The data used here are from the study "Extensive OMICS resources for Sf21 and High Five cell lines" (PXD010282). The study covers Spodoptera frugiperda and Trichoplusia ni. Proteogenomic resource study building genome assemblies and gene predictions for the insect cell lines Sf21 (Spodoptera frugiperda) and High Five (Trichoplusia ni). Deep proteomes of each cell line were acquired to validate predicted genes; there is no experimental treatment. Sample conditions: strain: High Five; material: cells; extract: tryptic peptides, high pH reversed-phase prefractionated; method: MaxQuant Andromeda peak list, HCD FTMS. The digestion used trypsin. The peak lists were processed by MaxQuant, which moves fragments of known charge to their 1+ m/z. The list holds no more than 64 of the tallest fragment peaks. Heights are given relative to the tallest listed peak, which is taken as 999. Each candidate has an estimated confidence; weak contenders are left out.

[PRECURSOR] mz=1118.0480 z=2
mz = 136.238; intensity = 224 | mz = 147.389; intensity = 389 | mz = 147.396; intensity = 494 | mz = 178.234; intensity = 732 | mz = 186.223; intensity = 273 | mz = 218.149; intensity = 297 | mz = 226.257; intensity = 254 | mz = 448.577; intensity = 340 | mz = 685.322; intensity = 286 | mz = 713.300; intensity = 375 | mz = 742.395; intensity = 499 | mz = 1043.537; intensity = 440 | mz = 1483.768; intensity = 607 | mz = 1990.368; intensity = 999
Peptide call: EMALYGSPPVFPEEEEVIAK (0.60); or another sequence or form (0.40)
Identified fragments: [(218.149, "y2"), (713.300, "int(PEEEEV)"), (742.395, "y13++"), (1043.537, "y9"), (1483.768, "y13")]